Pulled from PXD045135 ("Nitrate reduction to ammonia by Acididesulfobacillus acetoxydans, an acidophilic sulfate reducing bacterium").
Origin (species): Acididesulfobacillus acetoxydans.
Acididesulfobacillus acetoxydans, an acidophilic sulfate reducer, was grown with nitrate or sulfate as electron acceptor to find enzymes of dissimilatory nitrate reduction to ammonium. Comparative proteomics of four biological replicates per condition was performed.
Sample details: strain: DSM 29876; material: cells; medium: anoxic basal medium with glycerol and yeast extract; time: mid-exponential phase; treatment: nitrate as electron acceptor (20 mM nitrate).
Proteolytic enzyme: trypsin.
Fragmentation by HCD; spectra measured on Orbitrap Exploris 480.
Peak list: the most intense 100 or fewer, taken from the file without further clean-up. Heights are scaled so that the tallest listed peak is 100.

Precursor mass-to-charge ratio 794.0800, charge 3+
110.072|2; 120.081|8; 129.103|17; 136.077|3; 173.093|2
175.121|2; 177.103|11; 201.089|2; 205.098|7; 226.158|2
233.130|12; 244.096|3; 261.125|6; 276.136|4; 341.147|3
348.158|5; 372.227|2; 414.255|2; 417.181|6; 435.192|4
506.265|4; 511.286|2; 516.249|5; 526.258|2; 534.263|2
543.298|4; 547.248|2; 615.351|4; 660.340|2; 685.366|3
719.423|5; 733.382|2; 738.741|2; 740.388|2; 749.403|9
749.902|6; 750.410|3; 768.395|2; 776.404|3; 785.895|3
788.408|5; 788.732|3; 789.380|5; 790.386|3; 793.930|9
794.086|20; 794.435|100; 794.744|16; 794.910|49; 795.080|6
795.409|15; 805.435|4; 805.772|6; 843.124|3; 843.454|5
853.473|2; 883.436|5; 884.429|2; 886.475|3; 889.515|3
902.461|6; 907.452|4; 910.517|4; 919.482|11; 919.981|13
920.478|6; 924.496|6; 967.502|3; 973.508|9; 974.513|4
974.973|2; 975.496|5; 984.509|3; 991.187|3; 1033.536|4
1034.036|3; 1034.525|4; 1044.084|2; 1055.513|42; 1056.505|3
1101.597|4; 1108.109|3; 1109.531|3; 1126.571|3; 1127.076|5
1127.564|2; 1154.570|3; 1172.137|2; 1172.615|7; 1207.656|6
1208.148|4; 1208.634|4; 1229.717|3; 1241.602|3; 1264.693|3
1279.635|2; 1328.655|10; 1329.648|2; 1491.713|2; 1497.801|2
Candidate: KWVEPQDPEVAKAIELEENR (0.99)
Molecular formula: C105H166N28O35; Calculated mass: 2379.2070 Da; Mass error: +4.7 ppm; Share of listed intensity explained: 26%; Bond coverage: 15 of 19; Protein's organism: Acididesulfobacillus acetoxydans; Measured neutral mass: 2379.218 Da
Assigned peaks: 175.12 y1, 341.15 PQD internal, 414.26 b3, 526.26 b4-NH3, 543.30 b4, 547.25 y4, 660.34 y5, 740.39 y13-H2O^2, 749.40 y13^2, 749.90 y13^2+i, 750.41 y13^2+2i, 768.40 b6, 788.41 p-NH3^3, 789.38 y6, 790.39 y6+i, 794.09 p^3, 883.44 b7, 902.46 y7, 919.48 y16^2, 919.98 y16^2+i, 920.48 y16^2+2i, 973.51 y8, 974.51 y8+i, 974.97 y17-H2O^2, 975.50 y17-NH3^2, 1033.54 y18^2, 1034.04 y18^2+i, 1101.60 y9, 1109.53 b9, 1126.57 y19^2, 1127.08 y19^2+i, 1172.62 y10, 1279.64 b11, 1497.80 y13